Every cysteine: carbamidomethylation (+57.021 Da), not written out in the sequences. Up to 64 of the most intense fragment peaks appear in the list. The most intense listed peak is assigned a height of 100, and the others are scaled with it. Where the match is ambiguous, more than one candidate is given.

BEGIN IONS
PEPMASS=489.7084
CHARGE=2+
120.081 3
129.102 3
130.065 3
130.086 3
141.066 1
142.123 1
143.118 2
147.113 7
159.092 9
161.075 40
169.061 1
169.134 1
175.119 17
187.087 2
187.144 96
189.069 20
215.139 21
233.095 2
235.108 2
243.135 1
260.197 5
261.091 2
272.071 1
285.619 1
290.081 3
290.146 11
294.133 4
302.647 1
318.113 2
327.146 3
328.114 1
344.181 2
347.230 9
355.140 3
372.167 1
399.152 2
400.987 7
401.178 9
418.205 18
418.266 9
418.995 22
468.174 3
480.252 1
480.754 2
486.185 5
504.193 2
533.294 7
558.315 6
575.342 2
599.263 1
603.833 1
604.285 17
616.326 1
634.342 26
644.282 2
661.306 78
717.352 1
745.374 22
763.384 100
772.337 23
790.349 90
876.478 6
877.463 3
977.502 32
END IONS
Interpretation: GMEGWQDR 0.99
Modifications: none
Theoretical neutral mass: 977.4025 Da
Precursor error: -0.3 ppm
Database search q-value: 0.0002
Residues the ladder does not order: G1-M2
Fragment ions: 175.119 [y1 +R], 290.146 [y2 +D], 418.205 [y3 +Q], 604.285 [y4 +W], 302.647 [y4^2], 661.306 [y5 +G], 790.349 [y6 +E], 189.069 [b2 +GM], 318.113 [b3 +E], 401.178 [y3-NH3], 294.133 [y4-NH3^2], 644.282 [y5-NH3], 772.337 [y6-H2O], 161.075 [a2], 233.095 [internal ME-CO], 261.091 [internal ME], 372.167 [internal GWQ], 504.193 [internal MEGW], 159.092 [W immonium]

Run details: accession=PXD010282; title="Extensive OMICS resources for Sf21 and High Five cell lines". Species in the dataset: Spodoptera frugiperda and Trichoplusia ni. Recorded for this sample: strain: High Five; material: cells; extract: tryptic peptides, high pH reversed-phase prefractionated; method: MaxQuant Andromeda peak list, HCD FTMS. The protein sample was treated with trypsin for digestion. The peak lists were processed by MaxQuant, which moves fragments of known charge to their 1+ m/z.